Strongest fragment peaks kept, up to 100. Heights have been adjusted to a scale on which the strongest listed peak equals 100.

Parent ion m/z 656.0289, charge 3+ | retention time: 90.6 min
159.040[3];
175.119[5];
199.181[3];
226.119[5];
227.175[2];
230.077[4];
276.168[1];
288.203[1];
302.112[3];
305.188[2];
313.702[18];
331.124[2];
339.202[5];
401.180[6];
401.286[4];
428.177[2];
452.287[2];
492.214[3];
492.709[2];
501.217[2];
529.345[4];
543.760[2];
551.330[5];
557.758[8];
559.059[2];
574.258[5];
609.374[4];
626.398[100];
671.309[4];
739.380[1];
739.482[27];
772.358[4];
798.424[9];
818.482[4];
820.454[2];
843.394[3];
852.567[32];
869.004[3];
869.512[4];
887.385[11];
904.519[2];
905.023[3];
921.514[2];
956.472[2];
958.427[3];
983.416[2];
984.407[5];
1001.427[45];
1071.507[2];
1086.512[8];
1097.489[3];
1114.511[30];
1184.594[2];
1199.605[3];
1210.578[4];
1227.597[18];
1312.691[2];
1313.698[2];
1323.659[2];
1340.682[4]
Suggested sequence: (+43.01)-DATSRPTDNILIPQLIR
Confidence in the match: very strong, 99%
Theoretical neutral mass: 1965.0643 Da | Precursor mass error: +0.3 ppm | Intensity explained: 90% | Bond coverage: 15 of 16 | Precursor neutral mass: 1965.065 Da | Order not shown by the fragments: S4-R5
Matched peaks:
* 626.398 = y5
* 1001.427 = b9
* 852.567 = y7
* 1114.511 = b10
* 739.482 = y6
* 1227.597 = b11
* 313.702 = y5++
* 887.385 = b8
* 557.758 = b10++
* 1086.512 = a10
* 175.119 = y1
* 339.202 = int. IPQ
* 984.407 = b9-NH3
* 574.258 = b5
* 226.119 = int. PQ
* 869.512 = y15++ M+1
* 818.482 = y14++
* 529.345 = y4
* 671.309 = b6
* 1340.682 = b12
* 609.374 = y5-NH3
* 1210.578 = b11-NH3
* 401.286 = y3
* 230.077 = b2
* 772.358 = b7
* 1097.489 = b10-NH3
* 905.023 = y16++ M+1
* 199.181 = int. IL-CO
* 869.004 = y15++
* 492.214 = b9-H2O++
* 159.040 = b1
* 1199.605 = a11
* 904.519 = y16++
* 428.177 = int. PTDN
* 501.217 = b9++
* 983.416 = b9-H2O
* 1313.698 = a12 M+1
* 1312.691 = a12
* 331.124 = b3
* 305.188 = y5-NH3++
* 452.287 = int. LIPQ
* 492.709 = b9-NH3++
* 227.175 = int. IL
* 1323.659 = b12-NH3
* 288.203 = y2

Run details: Organism: Homo sapiens. The proteins were cleaved with trypsin. Which fragmentation method? HCD.